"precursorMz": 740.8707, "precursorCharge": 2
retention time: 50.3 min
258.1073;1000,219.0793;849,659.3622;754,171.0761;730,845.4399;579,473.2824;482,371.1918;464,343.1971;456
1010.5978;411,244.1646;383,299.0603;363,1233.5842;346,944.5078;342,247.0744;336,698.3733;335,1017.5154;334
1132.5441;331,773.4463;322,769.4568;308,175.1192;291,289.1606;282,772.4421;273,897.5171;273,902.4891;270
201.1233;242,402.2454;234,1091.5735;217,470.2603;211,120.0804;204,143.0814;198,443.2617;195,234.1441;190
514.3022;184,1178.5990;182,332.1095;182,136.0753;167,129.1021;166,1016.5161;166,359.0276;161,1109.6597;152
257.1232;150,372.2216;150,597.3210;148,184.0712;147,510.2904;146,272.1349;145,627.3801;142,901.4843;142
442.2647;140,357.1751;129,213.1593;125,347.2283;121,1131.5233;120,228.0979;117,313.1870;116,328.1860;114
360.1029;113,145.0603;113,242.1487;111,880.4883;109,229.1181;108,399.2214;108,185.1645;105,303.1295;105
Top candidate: GSGTSFVFTSYLSK
Match confidence: 99%
Formula: C68H101N15O22
Calculated monoisotopic mass: 1479.7246 Da
Bonds covered: 10 of 13
Observed mass: 1479.727 Da
Peptide ends: one end was not made by the enzyme
Residues whose order the peaks leave open: G1-S2, G3-T4, S13-K14
Peak annotations: 234.1441 (y2 +SK) | 347.2283 (y3 +L) | 510.2904 (y4 +Y) | 597.3210 (y5 +S) | 698.3733 (y6 +T) | 845.4399 (y7 +F) | 944.5078 (y8 +V) | 1091.5735 (y9 +F) | 1178.5990 (y10 +S) | 145.0603 (b2 +GS) | 303.1295 (b4 +GT) | 129.1021 (y1-18) | 184.0712 (b3-18) | 120.0804 (F immonium) | 136.0753 (Y immonium)

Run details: The protease used was trypsin. Instrument: Q Exactive, HCD.